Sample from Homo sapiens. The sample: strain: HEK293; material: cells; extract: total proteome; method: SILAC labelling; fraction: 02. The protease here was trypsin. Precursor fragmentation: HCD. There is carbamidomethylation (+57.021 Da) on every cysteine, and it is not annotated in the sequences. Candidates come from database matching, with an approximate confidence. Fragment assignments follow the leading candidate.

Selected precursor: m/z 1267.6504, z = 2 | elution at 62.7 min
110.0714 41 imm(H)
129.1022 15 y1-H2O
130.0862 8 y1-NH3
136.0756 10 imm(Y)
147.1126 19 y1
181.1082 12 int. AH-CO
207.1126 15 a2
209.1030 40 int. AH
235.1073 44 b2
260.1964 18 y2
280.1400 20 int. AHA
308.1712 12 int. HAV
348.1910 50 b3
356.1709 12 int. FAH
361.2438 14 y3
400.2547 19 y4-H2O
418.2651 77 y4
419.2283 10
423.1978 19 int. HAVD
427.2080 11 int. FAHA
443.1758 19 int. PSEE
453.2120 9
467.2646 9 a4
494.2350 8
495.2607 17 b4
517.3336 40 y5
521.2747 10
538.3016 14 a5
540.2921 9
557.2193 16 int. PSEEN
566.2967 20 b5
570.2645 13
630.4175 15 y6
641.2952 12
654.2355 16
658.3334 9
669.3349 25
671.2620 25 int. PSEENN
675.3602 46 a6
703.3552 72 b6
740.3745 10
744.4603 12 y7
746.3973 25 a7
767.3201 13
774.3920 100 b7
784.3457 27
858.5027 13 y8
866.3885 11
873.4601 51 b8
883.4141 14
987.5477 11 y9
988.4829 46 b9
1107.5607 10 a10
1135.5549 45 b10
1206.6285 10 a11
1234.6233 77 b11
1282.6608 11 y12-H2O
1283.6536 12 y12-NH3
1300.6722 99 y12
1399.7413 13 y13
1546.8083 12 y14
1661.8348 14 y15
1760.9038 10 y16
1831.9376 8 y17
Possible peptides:
* AYLFAHAVDFVPSEENNLVGTLK 0.99
Modified residues: none; Chemical formula: C117H176N28O35; Calculated mass: 2533.2853 Da; Precursor mass error: +0.4 ppm; Explained intensity: 87%; Protein match: Pre-rRNA-processing protein TSR1 homolog (TSR1, Q2NL82); Position in protein: 251-273; Protein's organism: Homo sapiens; Precursor neutral mass: 2533.286 Da; Residues the ladder does not order: A1-Y2, P12-E14